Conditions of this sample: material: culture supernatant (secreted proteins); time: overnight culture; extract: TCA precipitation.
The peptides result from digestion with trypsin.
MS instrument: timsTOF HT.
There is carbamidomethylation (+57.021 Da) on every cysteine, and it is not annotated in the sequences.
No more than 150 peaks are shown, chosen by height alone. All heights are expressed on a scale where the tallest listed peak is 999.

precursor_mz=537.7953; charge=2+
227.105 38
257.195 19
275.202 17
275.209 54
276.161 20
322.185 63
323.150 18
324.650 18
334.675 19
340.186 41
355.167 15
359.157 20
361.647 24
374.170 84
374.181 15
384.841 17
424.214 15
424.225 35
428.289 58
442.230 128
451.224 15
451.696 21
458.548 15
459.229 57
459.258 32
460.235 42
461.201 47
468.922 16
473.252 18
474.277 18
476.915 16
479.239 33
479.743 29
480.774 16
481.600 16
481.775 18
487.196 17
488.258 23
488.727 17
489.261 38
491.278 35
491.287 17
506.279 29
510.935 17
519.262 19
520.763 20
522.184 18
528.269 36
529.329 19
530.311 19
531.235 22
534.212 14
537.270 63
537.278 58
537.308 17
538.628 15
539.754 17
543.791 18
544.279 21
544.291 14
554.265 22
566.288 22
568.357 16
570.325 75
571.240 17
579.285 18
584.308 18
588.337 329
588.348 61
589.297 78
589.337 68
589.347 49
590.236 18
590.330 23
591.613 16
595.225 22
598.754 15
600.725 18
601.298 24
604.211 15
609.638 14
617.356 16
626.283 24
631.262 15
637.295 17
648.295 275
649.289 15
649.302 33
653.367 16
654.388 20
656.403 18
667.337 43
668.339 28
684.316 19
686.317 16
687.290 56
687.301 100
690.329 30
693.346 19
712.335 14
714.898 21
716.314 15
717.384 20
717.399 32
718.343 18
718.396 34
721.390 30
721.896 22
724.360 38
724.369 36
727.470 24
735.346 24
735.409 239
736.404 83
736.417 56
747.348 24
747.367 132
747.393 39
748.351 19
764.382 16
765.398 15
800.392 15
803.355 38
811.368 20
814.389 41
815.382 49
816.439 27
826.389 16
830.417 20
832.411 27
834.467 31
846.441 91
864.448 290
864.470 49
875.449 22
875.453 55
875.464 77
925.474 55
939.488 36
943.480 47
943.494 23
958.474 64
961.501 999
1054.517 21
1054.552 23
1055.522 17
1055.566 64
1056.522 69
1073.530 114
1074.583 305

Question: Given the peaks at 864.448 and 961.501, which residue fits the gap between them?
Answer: gap=97.053; residue=proline (P); residue mass=97.053

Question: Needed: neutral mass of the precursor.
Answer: Subtract 1.00728 from the m/z and multiply the result by 2: 1073.576 Da.

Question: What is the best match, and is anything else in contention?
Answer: LPEFPTDKK
How sure: 99%

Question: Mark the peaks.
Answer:
y2	275.209
y4	491.278
y5	588.337
y6	735.409
y7	864.448
y8	961.501
b3	340.186
b5	584.308
b7	800.392
y5-H2O	570.325
y6-H2O	717.399
y7-H2O	846.441
y7-NH3²⁺	424.214
y8-H2O	943.494
precursor	1074.583
internal PEF	374.170
internal PTDK	442.230
internal FPTD	461.201
internal PEFPTD	687.301
y5 isotope	589.337
y6 isotope	736.417